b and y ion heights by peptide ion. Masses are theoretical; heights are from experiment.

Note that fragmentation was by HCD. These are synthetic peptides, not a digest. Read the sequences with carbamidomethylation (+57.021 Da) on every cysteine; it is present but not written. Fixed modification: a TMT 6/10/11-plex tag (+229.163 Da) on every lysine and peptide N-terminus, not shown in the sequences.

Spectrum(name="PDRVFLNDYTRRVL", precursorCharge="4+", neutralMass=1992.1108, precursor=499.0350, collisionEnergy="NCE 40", mzs=[132.102, 231.170, 299.679, 349.213, 387.271, 404.245, 422.748, 442.250, 479.290, 517.963, 518.780, 536.311, 575.322, 593.825, 648.857, 698.391], intensities=[11, 7, 35, 9, 11, 96, 32, 46, 27, 9, 24, 36, 33, 100, 29, 12], ion=["y1", "y2", "b3^2+", "b4^2+", "y3", "y6^2+", "b5^2+", "b2", "b6^2+", "y12^3+", "y8^2+", "b7^2+", "y9^2+", "b8^2+", "y10^2+", "y11^2+"])

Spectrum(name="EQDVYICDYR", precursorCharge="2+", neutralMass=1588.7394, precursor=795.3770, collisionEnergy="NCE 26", mzs=[175.119, 338.182, 359.213, 453.209, 487.271, 602.298, 613.240, 701.367, 726.324, 864.430, 889.387, 977.514, 988.456, 1103.483, 1137.545, 1231.541, 1252.572, 1415.635], intensities=[6, 100, 8, 2, 3, 23, 2, 10, 3, 10, 2, 10, 17, 3, 4, 6, 69, 3], ion=["y1", "y2", "b1", "y3", "b2", "b3", "y4", "b4", "y5", "b5", "y6", "b6", "y7", "y8", "b7", "y9", "b8", "b9"])

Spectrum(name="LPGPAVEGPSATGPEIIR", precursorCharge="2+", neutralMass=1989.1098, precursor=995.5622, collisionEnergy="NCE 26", mzs=[175.119, 288.203, 343.254, 401.287, 440.307, 497.328, 627.382, 665.418, 684.404, 747.402, 764.487, 785.452, 824.439, 893.529, 950.551, 1040.573, 1097.595, 1226.638, 1306.720, 1325.706, 1647.870], intensities=[6, 2, 100, 3, 3, 7, 1, 2, 3, 4, 5, 1, 95, 8, 1, 3, 11, 5, 1, 1, 17], ion=["y1", "y2", "b1", "y3", "b2", "b3", "y5", "b5", "y6", "y15^2+", "b6", "y7", "y17^2+", "b7", "b8", "y10", "y11", "y12", "b12", "y13", "y17"])

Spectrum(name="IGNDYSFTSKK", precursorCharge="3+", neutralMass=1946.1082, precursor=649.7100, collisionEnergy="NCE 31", mzs=[343.254, 367.270, 376.276, 400.276, 410.786, 461.310, 514.319, 534.845, 578.361, 629.346, 659.892, 717.406, 733.534, 774.427, 786.427, 792.409, 802.938, 820.566, 879.441, 921.613, 1026.509, 1068.682, 1127.557, 1155.714, 1214.589, 1318.777], intensities=[25, 4, 14, 4, 10, 13, 4, 11, 9, 61, 100, 7, 4, 8, 16, 5, 78, 9, 12, 8, 7, 4, 5, 4, 2, 3], ion=["b1", "y2^2+", "y1", "b2", "y3^2+", "y4^2+", "b3", "y5^2+", "y6^2+", "b4", "y7^2+", "y8^2+", "y2", "y9^2+", "b10^2+", "b5", "y10^2+", "y3", "b6", "y4", "b7", "y5", "b8", "y6", "b9", "y7"])

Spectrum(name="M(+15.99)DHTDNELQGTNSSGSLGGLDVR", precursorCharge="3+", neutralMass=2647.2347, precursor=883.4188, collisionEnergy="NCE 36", mzs=[175.119, 274.187, 389.214, 423.187, 480.208, 544.729, 559.320, 601.271, 616.341, 629.291, 665.301, 693.812, 729.425, 816.457, 845.366, 873.479, 960.511, 1047.543, 1088.452, 1161.586, 1201.536, 1262.634, 1319.655, 1447.714], intensities=[10, 73, 3, 11, 29, 100, 3, 26, 22, 9, 9, 2, 9, 7, 7, 20, 17, 22, 10, 18, 8, 10, 31, 9], ion=["y1", "y2", "y3", "b5^2+", "b6^2+", "b7^2+", "y5", "b8^2+", "y6", "b3", "b9^2+", "b10^2+", "y7", "y8", "b5", "y9", "y10", "y11", "b7", "y12", "b8", "y13", "y14", "y15"])